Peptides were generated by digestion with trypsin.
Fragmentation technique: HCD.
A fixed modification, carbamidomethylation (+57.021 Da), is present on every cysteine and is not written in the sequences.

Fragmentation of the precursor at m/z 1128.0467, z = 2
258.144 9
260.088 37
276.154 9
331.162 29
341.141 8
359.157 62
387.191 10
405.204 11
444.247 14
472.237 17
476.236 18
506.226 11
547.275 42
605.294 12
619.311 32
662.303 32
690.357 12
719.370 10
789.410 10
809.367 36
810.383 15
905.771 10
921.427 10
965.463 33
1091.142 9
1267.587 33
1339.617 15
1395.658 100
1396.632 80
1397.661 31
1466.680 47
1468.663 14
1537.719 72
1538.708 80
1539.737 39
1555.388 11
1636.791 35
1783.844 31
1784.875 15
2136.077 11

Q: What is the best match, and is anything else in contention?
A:
1) GSDVIFVAAGASNTGVFDAAEEK 99%

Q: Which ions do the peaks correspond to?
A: [(276.154, "y2"), (405.204, "y3"), (476.236, "y4"), (547.275, "y5"), (662.303, "y6"), (809.367, "y7"), (965.463, "y9"), (1267.587, "y12"), (1395.658, "y14"), (1466.680, "y15"), (1537.719, "y16"), (1636.791, "y17"), (1783.844, "y18"), (260.088, "b3"), (359.157, "b4"), (472.237, "b5"), (619.311, "b6"), (789.410, "b8"), (258.144, "y2-H2O"), (387.191, "y3-H2O"), (810.383, "y17-NH3++"), (341.141, "b4-H2O"), (331.162, "a4"), (444.247, "a5")]